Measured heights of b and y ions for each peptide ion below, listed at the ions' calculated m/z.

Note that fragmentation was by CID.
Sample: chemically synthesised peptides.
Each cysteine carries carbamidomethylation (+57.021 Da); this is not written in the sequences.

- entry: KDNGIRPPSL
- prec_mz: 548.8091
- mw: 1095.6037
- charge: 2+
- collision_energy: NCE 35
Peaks
Mz: 483.26; ab: 1.00; ion: b9++
Mz: 968.52; ab: 0.38; ion: y9
Mz: 739.45; ab: 0.29; ion: y7
Mz: 853.49; ab: 0.26; ion: y8
Mz: 413.24; ab: 0.26; ion: y4
Mz: 569.34; ab: 0.20; ion: y5
Mz: 684.38; ab: 0.13; ion: b6
Mz: 682.42; ab: 0.08; ion: y6
Mz: 965.52; ab: 0.07; ion: b9
Mz: 528.28; ab: 0.06; ion: b5
Mz: 244.13; ab: 0.05; ion: b2
Mz: 427.25; ab: 0.04; ion: y8++
Mz: 415.19; ab: 0.04; ion: b4
Mz: 316.19; ab: 0.03; ion: y3
Mz: 358.17; ab: 0.02; ion: b3
Mz: 219.13; ab: 0.01; ion: y2
Mz: 781.43; ab: 0.01; ion: b7
Mz: 370.23; ab: 0.01; ion: y7++
Mz: 391.22; ab: 0.01; ion: b7++
Mz: 264.64; ab: 0.01; ion: b5++
Mz: 285.17; ab: 0.01; ion: y5++
Mz: 878.48; ab: 0.01; ion: b8

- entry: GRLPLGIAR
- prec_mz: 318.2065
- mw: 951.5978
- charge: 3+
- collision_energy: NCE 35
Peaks
Mz: 416.26; ab: 1.00; ion: y4
Mz: 269.18; ab: 0.48; ion: b5++
Mz: 246.16; ab: 0.41; ion: y2
Mz: 354.23; ab: 0.33; ion: b7++
Mz: 212.64; ab: 0.31; ion: b4++
Mz: 208.63; ab: 0.23; ion: y4++
Mz: 297.69; ab: 0.20; ion: b6++
Mz: 537.35; ab: 0.16; ion: b5
Mz: 327.21; ab: 0.14; ion: b3
Mz: 359.24; ab: 0.11; ion: y3
Mz: 180.12; ab: 0.08; ion: y3++
Mz: 594.37; ab: 0.06; ion: b6
Mz: 424.27; ab: 0.05; ion: b4
Mz: 389.75; ab: 0.02; ion: b8++
Mz: 529.35; ab: 0.02; ion: y5
Mz: 175.12; ab: 0.01; ion: y1
Mz: 214.13; ab: 0.01; ion: b2
Mz: 370.24; ab: 0.01; ion: y7++
Mz: 265.18; ab: 0.01; ion: y5++
Mz: 123.58; ab: 0.01; ion: y2++
Mz: 164.11; ab: 0.01; ion: b3++
Mz: 448.30; ab: 0.01; ion: y8++
Mz: 626.40; ab: 0.01; ion: y6
Mz: 707.46; ab: 0.01; ion: b7

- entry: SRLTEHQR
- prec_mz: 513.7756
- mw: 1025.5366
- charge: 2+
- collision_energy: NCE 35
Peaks
Mz: 440.24; ab: 1.00; ion: y3
Mz: 587.31; ab: 0.65; ion: b5
Mz: 470.26; ab: 0.57; ion: y7++
Mz: 852.43; ab: 0.49; ion: b7
Mz: 175.12; ab: 0.47; ion: y1
Mz: 783.41; ab: 0.45; ion: y6
Mz: 426.72; ab: 0.43; ion: b7++
Mz: 724.37; ab: 0.36; ion: b6
Mz: 670.33; ab: 0.31; ion: y5
Mz: 569.28; ab: 0.26; ion: y4
Mz: 458.27; ab: 0.24; ion: b4
Mz: 392.21; ab: 0.18; ion: y6++
Mz: 244.14; ab: 0.17; ion: b2
Mz: 303.18; ab: 0.15; ion: y2
Mz: 362.69; ab: 0.15; ion: b6++
Mz: 357.22; ab: 0.14; ion: b3
Mz: 294.16; ab: 0.08; ion: b5++
Mz: 335.67; ab: 0.08; ion: y5++
Mz: 285.14; ab: 0.04; ion: y4++
Mz: 229.64; ab: 0.03; ion: b4++
Mz: 939.51; ab: 0.01; ion: y7

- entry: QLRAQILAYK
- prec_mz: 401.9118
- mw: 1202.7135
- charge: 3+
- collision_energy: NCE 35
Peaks
Mz: 381.21; ab: 1.00; ion: y3
Mz: 494.30; ab: 0.88; ion: y4
Mz: 529.31; ab: 0.71; ion: b9++
Mz: 538.33; ab: 0.60; ion: y9++
Mz: 247.65; ab: 0.31; ion: y4++
Mz: 607.38; ab: 0.30; ion: y5
Mz: 481.79; ab: 0.28; ion: y8++
Mz: 147.11; ab: 0.26; ion: y1
Mz: 469.29; ab: 0.18; ion: b4
Mz: 304.19; ab: 0.14; ion: y5++
Mz: 310.18; ab: 0.12; ion: y2
Mz: 355.72; ab: 0.10; ion: b6++
Mz: 447.78; ab: 0.09; ion: b8++
Mz: 242.15; ab: 0.08; ion: b2
Mz: 299.18; ab: 0.07; ion: b5++
Mz: 368.22; ab: 0.06; ion: y6++
Mz: 710.43; ab: 0.05; ion: b6
Mz: 191.11; ab: 0.05; ion: y3++
Mz: 412.26; ab: 0.05; ion: b7++
Mz: 597.35; ab: 0.04; ion: b5
Mz: 403.74; ab: 0.02; ion: y7++
Mz: 894.55; ab: 0.02; ion: b8
Mz: 806.48; ab: 0.02; ion: y7
Mz: 235.15; ab: 0.01; ion: b4++
Mz: 398.25; ab: 0.01; ion: b3
Mz: 735.44; ab: 0.01; ion: y6

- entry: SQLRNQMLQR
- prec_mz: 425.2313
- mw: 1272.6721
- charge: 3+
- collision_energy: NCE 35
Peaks
Mz: 529.80; ab: 1.00; ion: y8++
Mz: 416.26; ab: 0.55; ion: y3
Mz: 216.10; ab: 0.13; ion: b2
Mz: 547.30; ab: 0.10; ion: y4
Mz: 473.26; ab: 0.09; ion: y7++
Mz: 364.20; ab: 0.08; ion: b6++
Mz: 303.18; ab: 0.07; ion: y2
Mz: 274.15; ab: 0.06; ion: y4++
Mz: 175.12; ab: 0.05; ion: y1
Mz: 395.21; ab: 0.04; ion: y6++
Mz: 329.18; ab: 0.04; ion: b3
Mz: 486.26; ab: 0.03; ion: b8++
Mz: 338.18; ab: 0.02; ion: y5++
Mz: 599.33; ab: 0.02; ion: b5
Mz: 550.29; ab: 0.02; ion: b9++
Mz: 243.15; ab: 0.02; ion: b4++
Mz: 300.17; ab: 0.02; ion: b5++
Mz: 485.28; ab: 0.02; ion: b4
Mz: 593.83; ab: 0.02; ion: y9++
Mz: 727.38; ab: 0.01; ion: b6
Mz: 675.36; ab: 0.01; ion: y5
Mz: 858.43; ab: 0.01; ion: b7
Mz: 789.40; ab: 0.01; ion: y6
Mz: 208.63; ab: 0.01; ion: y3++
Mz: 152.09; ab: 0.01; ion: y2++

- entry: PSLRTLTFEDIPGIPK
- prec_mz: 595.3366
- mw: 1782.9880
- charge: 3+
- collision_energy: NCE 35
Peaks
Mz: 580.80; ab: 1.00; ion: b10++
Mz: 511.32; ab: 0.73; ion: y5
Mz: 739.43; ab: 0.42; ion: y7
Mz: 523.29; ab: 0.35; ion: b9++
Mz: 637.34; ab: 0.24; ion: b11++
Mz: 843.97; ab: 0.21; ion: y15++
Mz: 868.48; ab: 0.20; ion: y8
Mz: 769.46; ab: 0.19; ion: b7
Mz: 244.17; ab: 0.18; ion: y2
Mz: 770.92; ab: 0.18; ion: b14++
Mz: 800.46; ab: 0.17; ion: y14++
Mz: 624.41; ab: 0.16; ion: y6
Mz: 714.38; ab: 0.13; ion: b13++
Mz: 668.41; ab: 0.10; ion: b6
Mz: 1160.59; ab: 0.09; ion: b10
Mz: 458.77; ab: 0.09; ion: b8++
Mz: 508.28; ab: 0.09; ion: y9++
Mz: 916.53; ab: 0.09; ion: b8
Mz: 1015.55; ab: 0.08; ion: y9
Mz: 385.23; ab: 0.08; ion: b7++
Mz: 1273.68; ab: 0.07; ion: b11
Mz: 256.17; ab: 0.06; ion: y5++
Mz: 454.28; ab: 0.04; ion: b4
Mz: 743.92; ab: 0.03; ion: y13++
Mz: 414.27; ab: 0.03; ion: y4
Mz: 558.80; ab: 0.03; ion: y10++
Mz: 1045.57; ab: 0.03; ion: b9
Mz: 685.87; ab: 0.03; ion: b12++
Mz: 555.32; ab: 0.03; ion: b5
Mz: 334.71; ab: 0.02; ion: b6++
Mz: 1116.59; ab: 0.02; ion: y10
Mz: 312.71; ab: 0.01; ion: y6++
Mz: 278.17; ab: 0.01; ion: b5++
Mz: 357.25; ab: 0.01; ion: y3
Mz: 819.45; ab: 0.01; ion: b15++
Mz: 434.74; ab: 0.01; ion: y8++
Mz: 185.09; ab: 0.01; ion: b2
Mz: 298.18; ab: 0.01; ion: b3
Mz: 665.87; ab: 0.01; ion: y12++
Mz: 615.34; ab: 0.01; ion: y11++
Mz: 1427.75; ab: 0.01; ion: b13
Mz: 370.22; ab: 0.01; ion: y7++
Mz: 1229.68; ab: 0.01; ion: y11